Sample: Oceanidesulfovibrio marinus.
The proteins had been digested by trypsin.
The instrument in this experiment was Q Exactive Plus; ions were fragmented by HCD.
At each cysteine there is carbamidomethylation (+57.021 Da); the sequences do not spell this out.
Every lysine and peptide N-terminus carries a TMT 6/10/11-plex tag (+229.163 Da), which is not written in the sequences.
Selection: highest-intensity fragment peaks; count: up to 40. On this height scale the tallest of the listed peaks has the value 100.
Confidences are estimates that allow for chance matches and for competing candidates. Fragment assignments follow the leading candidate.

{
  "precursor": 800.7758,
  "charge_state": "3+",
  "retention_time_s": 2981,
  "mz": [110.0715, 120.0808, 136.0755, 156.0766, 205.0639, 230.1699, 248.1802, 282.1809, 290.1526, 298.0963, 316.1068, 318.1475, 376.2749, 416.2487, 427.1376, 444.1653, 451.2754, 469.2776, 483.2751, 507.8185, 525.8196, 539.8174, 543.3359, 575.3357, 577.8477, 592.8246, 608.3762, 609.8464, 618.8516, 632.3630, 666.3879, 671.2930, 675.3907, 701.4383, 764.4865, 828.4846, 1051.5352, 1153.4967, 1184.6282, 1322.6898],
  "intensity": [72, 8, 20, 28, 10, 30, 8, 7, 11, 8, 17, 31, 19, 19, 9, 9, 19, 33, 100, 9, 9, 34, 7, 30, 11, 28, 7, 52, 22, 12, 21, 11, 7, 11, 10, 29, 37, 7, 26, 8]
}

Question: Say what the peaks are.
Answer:
  110.0715 imm H
  156.0766 y1
  230.1699 tag ion
  282.1809 internal PLA
  298.0963 y2-H2O
  316.1068 y2
  427.1376 y3-NH3
  444.1653 y3
  483.2751 b7++
  539.8174 b8++
  575.3357 b9++
  608.3762 internal PLAVNI
  609.8464 b10-H2O++
  618.8516 b10++
  632.3630 b4
  666.3879 b11-H2O++
  671.2930 y5
  675.3907 b11++
  764.4865 b6-CH4SO
  828.4846 b6
  1051.5352 y9
  1322.6898 y12

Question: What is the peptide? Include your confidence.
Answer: IAM[Oxidation]APVHIASLPLAVNIQCH
Conf.: 99%

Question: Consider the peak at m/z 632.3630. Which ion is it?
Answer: Peak m/z 632.3630 -> b4: the first 4 residues (IAMA), charge 1+.

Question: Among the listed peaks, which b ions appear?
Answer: b4, b6, b7, b8, b9, b10 and b11.

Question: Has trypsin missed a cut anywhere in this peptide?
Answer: There are none.